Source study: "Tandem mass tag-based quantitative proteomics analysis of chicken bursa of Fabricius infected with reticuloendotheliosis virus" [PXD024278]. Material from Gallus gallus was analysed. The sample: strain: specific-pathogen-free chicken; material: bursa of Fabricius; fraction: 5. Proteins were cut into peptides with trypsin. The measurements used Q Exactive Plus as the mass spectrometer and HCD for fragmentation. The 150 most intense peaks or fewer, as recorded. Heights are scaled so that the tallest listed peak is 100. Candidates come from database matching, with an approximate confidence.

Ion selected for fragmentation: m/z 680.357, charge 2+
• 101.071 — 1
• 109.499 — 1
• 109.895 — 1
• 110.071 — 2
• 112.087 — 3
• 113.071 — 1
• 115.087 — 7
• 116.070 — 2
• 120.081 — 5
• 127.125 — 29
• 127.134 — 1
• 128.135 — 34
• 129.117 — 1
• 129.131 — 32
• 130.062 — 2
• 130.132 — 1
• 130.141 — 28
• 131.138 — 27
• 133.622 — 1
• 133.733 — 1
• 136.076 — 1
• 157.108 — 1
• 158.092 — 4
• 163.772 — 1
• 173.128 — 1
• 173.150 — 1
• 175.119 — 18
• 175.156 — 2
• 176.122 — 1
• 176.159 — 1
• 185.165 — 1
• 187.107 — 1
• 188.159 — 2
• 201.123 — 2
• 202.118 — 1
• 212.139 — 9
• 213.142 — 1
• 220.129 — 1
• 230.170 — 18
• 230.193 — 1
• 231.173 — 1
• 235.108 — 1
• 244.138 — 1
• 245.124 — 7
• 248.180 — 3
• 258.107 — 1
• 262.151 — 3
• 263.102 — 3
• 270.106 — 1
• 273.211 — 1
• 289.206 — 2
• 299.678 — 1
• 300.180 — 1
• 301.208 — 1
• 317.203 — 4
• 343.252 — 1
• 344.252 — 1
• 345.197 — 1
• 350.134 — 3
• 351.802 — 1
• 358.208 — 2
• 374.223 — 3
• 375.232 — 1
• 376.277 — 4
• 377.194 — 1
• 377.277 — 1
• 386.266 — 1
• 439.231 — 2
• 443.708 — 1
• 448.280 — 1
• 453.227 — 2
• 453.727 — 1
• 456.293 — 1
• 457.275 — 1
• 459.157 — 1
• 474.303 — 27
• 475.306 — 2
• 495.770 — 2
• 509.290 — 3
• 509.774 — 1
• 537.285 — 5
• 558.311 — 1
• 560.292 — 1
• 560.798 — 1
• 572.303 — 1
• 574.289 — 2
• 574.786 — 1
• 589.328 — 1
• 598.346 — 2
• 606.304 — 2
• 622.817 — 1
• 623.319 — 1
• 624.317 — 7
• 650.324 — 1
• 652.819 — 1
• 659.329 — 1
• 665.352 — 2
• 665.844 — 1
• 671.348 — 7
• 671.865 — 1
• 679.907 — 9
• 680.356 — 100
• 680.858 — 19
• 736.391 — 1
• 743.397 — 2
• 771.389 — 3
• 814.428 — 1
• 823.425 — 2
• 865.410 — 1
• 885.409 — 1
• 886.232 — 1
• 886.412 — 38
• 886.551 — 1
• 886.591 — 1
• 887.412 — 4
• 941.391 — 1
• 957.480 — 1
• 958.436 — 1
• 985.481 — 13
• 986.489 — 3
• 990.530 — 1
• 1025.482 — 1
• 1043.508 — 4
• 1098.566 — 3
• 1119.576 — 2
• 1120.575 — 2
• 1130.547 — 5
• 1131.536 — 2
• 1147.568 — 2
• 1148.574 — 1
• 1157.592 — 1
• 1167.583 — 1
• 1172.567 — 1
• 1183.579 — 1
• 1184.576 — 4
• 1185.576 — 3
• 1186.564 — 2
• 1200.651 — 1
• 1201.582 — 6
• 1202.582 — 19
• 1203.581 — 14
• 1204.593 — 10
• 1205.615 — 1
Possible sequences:
1. [TMT6plex]-SGYSFDVISR	99%
Modified residues: a TMT 6/10/11-plex tag on the N-terminus
Theoretical neutral mass: 1358.7033 Da
Share of listed intensity explained: 73%
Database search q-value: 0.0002
Observed mass: 1358.699 Da
Peak labels: 175.119 y1 | 262.151 y2 | 375.232 y3 | 474.303 y4 | 589.328 y5 | 736.391 y6 | 823.425 y7 | 1043.508 y9 | 317.203 b1 | 374.223 b2 | 537.285 b3 | 624.317 b4 | 771.389 b5 | 886.412 b6 | 985.481 b7 | 1098.566 b8 | 157.108 y1-H2O | 158.092 y1-NH3 | 244.138 y2-H2O | 245.124 y2-NH3 | 358.208 y3-NH3 | 456.293 y4-H2O | 457.275 y4-NH3 | 572.303 y5-NH3 | 606.304 b4-H2O | 1167.583 b9-H2O | 289.206 a1 | 509.290 a3 | 957.480 a7 | 671.348 p-H2O++ | 680.356 p++ | 173.128 int(IS-CO) | 201.123 int(IS) | 235.108 int(SF) | 263.102 int(FD) | 350.134 int(SFD) | 112.087 R-NH3 immonium | 120.081 F immonium | 136.076 Y immonium | 230.170 intact tag | 127.125 reporter ion | 127.134 reporter ion | 128.135 reporter ion | 129.131 reporter ion | 130.132 reporter ion | 130.141 reporter ion | 131.138 reporter ion | 176.122 y1 M+1 | 231.173 intact tag M+1 | 475.306 y4 M+1 | 680.858 p++ M+1 | 887.412 b6 M+1 | 986.489 b7 M+1